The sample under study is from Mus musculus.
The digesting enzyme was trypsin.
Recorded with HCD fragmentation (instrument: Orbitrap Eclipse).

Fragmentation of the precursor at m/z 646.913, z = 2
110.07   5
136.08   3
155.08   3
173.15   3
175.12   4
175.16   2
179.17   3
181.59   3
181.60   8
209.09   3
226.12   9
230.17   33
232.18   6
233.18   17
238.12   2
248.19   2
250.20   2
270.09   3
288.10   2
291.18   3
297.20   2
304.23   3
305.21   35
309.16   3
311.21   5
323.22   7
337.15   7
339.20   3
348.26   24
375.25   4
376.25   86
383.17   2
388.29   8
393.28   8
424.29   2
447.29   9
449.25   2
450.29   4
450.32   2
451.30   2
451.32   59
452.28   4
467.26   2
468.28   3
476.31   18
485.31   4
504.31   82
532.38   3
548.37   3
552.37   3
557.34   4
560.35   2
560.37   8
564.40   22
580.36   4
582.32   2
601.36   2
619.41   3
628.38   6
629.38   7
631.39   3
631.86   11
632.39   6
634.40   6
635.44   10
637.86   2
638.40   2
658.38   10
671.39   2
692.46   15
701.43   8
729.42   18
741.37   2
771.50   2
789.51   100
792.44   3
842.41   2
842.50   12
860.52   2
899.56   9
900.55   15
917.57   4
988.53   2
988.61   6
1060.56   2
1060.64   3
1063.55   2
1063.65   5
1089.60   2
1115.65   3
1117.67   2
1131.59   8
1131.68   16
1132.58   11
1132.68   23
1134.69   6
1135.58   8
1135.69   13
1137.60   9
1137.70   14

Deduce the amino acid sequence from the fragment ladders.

The precursor has m/z 646.913 and charge 2+, which gives a neutral mass of 1291.811 Da.

The y ions, taken from the C-terminus, build up from water plus a proton (19.018):
y1 451.32: +432.30 = K(+304.21)
y2 564.40: +113.08 = L/I
y3 635.44: +71.04 = A
y4 692.46: +57.02 = G
y5 789.51: +97.05 = P
y6 917.57: +128.06 = Q
End of the y ladder to MH+: 375.25 = A with the terminal +304.21

b ions read from the N-terminal end; the starting point is a proton (1.007):
b1 376.25: +375.24 = A with the terminal +304.21
b2 504.31: +128.06 = Q
b3 601.36: +97.05 = P
b4 658.38: +57.02 = G
b5 729.42: +71.04 = A
b6 842.50: +113.08 = L/I
MH+ - H2O - last b ion: 432.31 = K(+304.21)

The match is the peptide [TMTpro]-AQPGALK[TMTpro]. Its calculated mass is 1291.811 Da. The mass differences alone cannot distinguish L from I.

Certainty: near certain, 99%
Identified fragments:
  155.08 internal PG
  226.12 internal QP
  305.21 intact tag
  339.20 internal PGAL
  348.26 a1
  376.25 b1
  451.32 y1
  476.31 a2
  504.31 b2
  564.40 y2
  601.36 b3
  635.44 y3
  638.40 p-NH3++
  658.38 b4
  692.46 y4
  701.43 a5
  729.42 b5
  789.51 y5
  842.50 b6
  900.55 y6-NH3
  917.57 y6